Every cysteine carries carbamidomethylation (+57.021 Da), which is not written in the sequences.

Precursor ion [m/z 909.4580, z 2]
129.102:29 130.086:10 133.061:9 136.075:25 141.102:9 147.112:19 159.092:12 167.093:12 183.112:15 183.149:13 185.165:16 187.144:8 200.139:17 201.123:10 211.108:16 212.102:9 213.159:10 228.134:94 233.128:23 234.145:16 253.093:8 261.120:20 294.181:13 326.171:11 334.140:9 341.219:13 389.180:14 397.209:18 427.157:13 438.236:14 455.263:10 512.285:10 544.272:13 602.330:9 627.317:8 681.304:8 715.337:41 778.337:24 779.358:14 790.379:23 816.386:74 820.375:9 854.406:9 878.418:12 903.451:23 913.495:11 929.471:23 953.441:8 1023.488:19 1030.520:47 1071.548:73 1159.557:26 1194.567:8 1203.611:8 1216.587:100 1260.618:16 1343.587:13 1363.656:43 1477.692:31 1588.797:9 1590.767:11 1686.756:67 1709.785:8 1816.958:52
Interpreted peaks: y1 = 147.112; y2 = 234.145; y3 = 397.209; y4 = 544.272; y6 = 715.337; y7 = 816.386; y8 = 929.471; y9 = 1030.520; y10 = 1159.557; y11 = 1216.587; y12 = 1363.656; y13 = 1477.692; y14 = 1590.767; b2 = 228.134; b3 = 341.219; b4 = 455.263; b5 = 602.330; y1-H2O = 129.102; y1-NH3 = 130.086; b2-NH3 = 211.108; b4-NH3 = 438.236; a2 = 200.139; int. FGE = 334.140; imm(Y) = 136.075
First choice: LNLNFGETITGNFYSK, 0.99
Chemical formula: C83H124N20O26; Protein match: Carboxypeptidase regulatory-like domain-containing protein (SAMN05444388_104406, A0A1M5N398); Residues: 123-138; Precursor neutral mass: 1816.901 Da; Order not shown by the fragments: L1-N2, G11-N12

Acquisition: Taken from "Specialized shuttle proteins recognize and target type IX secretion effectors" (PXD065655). Sample source (organism): Flavobacterium johnsoniae. Sample conditions: strain: CJ1827 (streptomycin-resistant derivative of ATCC 17061); material: cell lysate; medium: Casitone Yeast Extract (CYE); extract: anti-GFP co-immunoprecipitation after DSSO cross-linking. Protease used: trypsin. What were the spectra measured on? Q Exactive Plus. Fragment m/z values are singly charged equivalents where a charge could be assigned, and as recorded otherwise.